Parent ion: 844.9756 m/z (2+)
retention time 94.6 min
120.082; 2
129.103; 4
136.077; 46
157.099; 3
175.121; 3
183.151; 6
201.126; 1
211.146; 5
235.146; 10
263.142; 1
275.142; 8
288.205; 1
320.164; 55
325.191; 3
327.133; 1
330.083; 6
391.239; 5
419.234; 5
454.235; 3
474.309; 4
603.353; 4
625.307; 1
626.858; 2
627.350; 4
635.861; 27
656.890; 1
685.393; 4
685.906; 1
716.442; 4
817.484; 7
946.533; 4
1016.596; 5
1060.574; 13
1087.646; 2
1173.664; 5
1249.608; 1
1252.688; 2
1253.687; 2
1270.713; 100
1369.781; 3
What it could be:
1. GVYVPLNETIESVIR - confident, 99%
PTMs: none
Molecular formula: C76H125N19O24
Calculated mass: 1687.9145 Da
Precursor error: +13.1 ppm
Explained intensity: 91%
Cleavages seen: 12 of 14
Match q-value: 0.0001
Stretches of unproven order: G1-V2, S12-V13
Fragment ions:
ion	m/z
a2	129.103
immonium Y	136.077
b2	157.099
y1	175.121
int(PL-CO)	183.151
int(PL)	211.146
int(VY-CO)	235.146
int(VY)	263.142
y2	288.205
b3	320.164
int(PLN)	325.191
a4	391.239
b4	419.234
int(PLNE)	454.235
y4	474.309
y5	603.353
y11-H2O^2	626.858
y11-NH3^2	627.350
y11^2	635.861
y12^2	685.393
y6	716.442
y7	817.484
y8	946.533
y9	1060.574
y10	1173.664
y11-NH3	1253.687
y11	1270.713
y12	1369.781

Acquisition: Digested with trypsin. These are HCD spectra acquired on Orbitrap Fusion.